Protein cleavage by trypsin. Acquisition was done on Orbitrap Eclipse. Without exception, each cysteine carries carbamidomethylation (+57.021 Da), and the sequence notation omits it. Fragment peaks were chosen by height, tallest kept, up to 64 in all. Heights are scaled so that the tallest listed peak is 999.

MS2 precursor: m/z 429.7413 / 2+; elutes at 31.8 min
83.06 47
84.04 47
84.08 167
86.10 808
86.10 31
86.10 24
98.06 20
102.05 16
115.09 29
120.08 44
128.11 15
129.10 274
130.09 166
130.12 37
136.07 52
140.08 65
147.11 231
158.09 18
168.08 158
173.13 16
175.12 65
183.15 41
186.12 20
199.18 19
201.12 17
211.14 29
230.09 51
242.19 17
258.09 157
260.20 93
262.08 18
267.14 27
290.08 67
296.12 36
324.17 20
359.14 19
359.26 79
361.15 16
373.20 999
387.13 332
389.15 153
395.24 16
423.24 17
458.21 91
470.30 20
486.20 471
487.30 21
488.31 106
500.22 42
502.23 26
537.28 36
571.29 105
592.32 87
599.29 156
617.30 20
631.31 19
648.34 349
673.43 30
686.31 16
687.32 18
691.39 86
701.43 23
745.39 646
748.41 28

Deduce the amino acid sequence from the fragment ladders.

Neutral precursor mass: 857.468 Da, from m/z 429.7413 at charge 2+.

Start at 19.018 (water plus a proton) and follow the y series from the C-terminus:
y1 147.11: +128.09 = K
y2 260.20: +113.09 = L/I
y3 359.26: +99.06 = V
y4 488.31: +129.05 = E
y5 648.34: +160.03 = C(+57.02)
y6 745.39: +97.05 = P
Going from the last y ion to the whole peptide (MH+): 113.09 = L/I

Series: b; read from: N-terminus; start: a proton (1.007):
b2 211.14: +210.13 = a gap (could be L/I + P, in either order)
b4 500.22: +289.08 = a gap (could be C(+57.02) + E, in either order)
b5 599.29: +99.07 = V
Whole peptide (MH+, less water) minus the last b ion: 241.17 = a gap (could be K + L/I, in either order)

IPCEVLK, calculated mass 857.468 Da, is the peptide that was matched. The masses do not tell L from I, so that choice is not read from the ladders.

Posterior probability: 0.99
Peak labels:
mz,ion
84.04,imm E-H2O
84.08,imm K-NH3
86.10,imm L/I
102.05,imm E
129.10,y_1-H2O
130.09,y_1-NH3
147.11,y_1
183.15,a_2
211.14,b_2
230.09,PC-CO internal
242.19,y_2-H2O
258.09,PC internal
260.20,y_2
262.08,CE-CO internal
290.08,CE internal
359.26,y_3
373.20,y_6^2
387.13,PCE internal
389.15,CEV internal
470.30,y_4-H2O
486.20,PCEV internal
488.31,y_4
500.22,b_4
502.23,CEVL internal
571.29,a_5
599.29,b_5
631.31,y_5-NH3
648.34,y_5
745.39,y_6